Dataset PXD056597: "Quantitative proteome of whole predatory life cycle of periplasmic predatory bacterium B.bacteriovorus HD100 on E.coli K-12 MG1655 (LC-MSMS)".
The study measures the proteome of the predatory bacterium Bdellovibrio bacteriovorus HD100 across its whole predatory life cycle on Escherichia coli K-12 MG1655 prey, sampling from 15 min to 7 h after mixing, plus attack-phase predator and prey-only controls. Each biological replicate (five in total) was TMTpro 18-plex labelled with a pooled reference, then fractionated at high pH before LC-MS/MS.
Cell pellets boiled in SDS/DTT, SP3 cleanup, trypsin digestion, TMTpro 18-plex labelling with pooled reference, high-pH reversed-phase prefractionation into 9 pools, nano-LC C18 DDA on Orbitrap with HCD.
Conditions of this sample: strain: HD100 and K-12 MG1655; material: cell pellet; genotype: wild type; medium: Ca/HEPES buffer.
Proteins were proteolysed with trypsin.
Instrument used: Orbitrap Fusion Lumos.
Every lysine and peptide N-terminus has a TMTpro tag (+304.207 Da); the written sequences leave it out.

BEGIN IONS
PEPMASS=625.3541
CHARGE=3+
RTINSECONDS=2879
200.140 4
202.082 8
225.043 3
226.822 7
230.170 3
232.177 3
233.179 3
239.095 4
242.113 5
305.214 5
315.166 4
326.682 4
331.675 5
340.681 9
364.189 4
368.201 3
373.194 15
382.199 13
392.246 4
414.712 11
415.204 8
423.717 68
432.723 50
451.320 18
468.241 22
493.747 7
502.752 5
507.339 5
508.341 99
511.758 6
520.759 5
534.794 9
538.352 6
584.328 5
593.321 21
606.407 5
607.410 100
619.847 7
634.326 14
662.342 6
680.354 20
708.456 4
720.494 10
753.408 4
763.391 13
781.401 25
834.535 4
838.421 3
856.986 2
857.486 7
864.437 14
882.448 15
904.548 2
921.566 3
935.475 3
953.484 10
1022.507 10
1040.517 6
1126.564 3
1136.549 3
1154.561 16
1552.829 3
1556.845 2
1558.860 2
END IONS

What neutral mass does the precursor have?
With 1.00728 as the proton mass, (m/z − 1.00728) × 3 = 1873.040 Da.

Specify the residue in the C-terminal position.
Lysine [K].

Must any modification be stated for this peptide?
None to report.

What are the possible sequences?
SSNSTTASNIVGK (99%)

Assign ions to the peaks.
internal SN 202.082
intact tag 305.214
internal SNI 315.166
b1+ 392.246
y1+ 451.320
y2+ 508.341
b3+ 593.321
y3+ 607.410
b4-H2O+ 662.342
b4+ 680.354
y4+ 720.494
a5+ 753.408
b5-H2O+ 763.391
b5+ 781.401
y5+ 834.535
b6-H2O+ 864.437
b6+ 882.448
y6-NH3+ 904.548
y6+ 921.566
b7-H2O+ 935.475
b7+ 953.484
b8-H2O+ 1022.507
b8+ 1040.517
a9+ 1126.564
b9-H2O+ 1136.549
b9+ 1154.561

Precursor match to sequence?
m/z (calc) = 625.3540; error = +0.1 ppm.

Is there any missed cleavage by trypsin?
Zero missed sites.